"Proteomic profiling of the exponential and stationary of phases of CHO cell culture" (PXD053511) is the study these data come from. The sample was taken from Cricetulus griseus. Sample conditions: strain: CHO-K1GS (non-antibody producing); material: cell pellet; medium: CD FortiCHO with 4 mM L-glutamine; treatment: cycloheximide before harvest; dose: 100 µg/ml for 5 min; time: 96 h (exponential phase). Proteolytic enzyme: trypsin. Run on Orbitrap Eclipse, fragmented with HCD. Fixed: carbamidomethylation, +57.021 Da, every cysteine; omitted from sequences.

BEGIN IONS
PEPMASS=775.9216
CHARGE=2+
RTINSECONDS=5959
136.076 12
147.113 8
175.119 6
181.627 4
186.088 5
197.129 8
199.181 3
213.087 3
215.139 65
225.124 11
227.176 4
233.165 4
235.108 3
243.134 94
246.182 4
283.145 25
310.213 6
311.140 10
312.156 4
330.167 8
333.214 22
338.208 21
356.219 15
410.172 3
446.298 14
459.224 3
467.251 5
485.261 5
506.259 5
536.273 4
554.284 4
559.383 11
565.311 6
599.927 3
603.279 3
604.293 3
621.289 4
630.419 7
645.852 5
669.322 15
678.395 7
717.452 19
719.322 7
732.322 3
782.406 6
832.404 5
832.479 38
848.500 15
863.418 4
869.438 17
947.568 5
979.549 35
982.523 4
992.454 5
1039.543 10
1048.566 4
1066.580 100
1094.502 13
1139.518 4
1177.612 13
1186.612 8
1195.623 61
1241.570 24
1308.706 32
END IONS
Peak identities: 147.11 y1, 199.18 internal LL-CO, 215.14 a2, 225.12 b2-H2O, 227.18 internal LL, 235.11 internal SF, 243.13 b2, 246.18 y2, 312.16 internal LES-H2O, 330.17 internal LES, 333.21 y3, 338.21 b3-H2O, 356.22 b3, 446.30 y4, 467.25 b4-H2O, 485.26 b4, 554.28 b5-H2O, 559.38 y5, 630.42 y6, 645.85 y12-H2O 2+, 717.45 y7, 832.48 y8, 979.55 y9, 992.45 b9, 1048.57 y10-H2O, 1066.58 y10, 1177.61 y11-H2O, 1195.62 y11, 1308.71 y12
Putative peptide: ELLESFDSALLSVK
Confidence: very strong
PTMs: none
Elemental formula: C70H115N15O24
Precursor mass error: +3.0 ppm
Explained intensity: 70%
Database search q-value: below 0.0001
Stretches of unproven order: E1-L2
Probable co-eluting peptide: YFFDFLDEQAEK/2 at m/z 776.36, with 311.14 b2, 604.29 y5, 719.32 y6, 832.40 y7, 1094.50 y9, 1241.57 y10